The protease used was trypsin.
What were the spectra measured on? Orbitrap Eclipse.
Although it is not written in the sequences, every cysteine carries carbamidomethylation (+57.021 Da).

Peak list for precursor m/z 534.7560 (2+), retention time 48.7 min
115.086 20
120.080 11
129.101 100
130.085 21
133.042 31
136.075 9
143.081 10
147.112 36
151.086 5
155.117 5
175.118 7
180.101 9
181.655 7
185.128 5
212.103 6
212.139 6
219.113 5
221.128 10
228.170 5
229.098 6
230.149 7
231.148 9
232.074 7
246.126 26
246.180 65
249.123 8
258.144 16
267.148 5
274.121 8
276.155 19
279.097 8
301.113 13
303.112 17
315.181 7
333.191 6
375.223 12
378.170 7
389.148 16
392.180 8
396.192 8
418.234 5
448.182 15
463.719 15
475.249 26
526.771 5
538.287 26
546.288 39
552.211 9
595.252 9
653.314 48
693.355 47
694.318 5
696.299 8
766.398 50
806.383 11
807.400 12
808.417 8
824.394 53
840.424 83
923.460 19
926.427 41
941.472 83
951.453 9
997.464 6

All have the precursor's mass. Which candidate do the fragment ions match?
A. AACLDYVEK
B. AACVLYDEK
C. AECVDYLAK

A, that is, AACLDYVEK.

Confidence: high, 99%
Labelled peaks: {"129.101": "y1-H2O", "766.398": "y6", "653.314": "y5", "926.427": "y7", "147.112": "y1", "133.042": "imm(C(cam))", "538.287": "y4", "130.085": "y1-NH3", "115.086": "a2", "276.155": "y2", "303.112": "b3", "389.148": "CLD internal", "258.144": "y2-H2O", "463.719": "y7++", "375.223": "y3", "143.081": "b2", "136.075": "imm(Y)", "552.211": "CLDY internal", "392.180": "LDY internal", "997.464": "y8"}
Apparently also in the isolation window: KTFFAGGDVK (2+, m/z 535.29): b2 230.149, y2 246.180, y5 475.249, y6 546.288, y7 693.355, b8 824.394, y8 840.424, b9 923.460, y9 941.472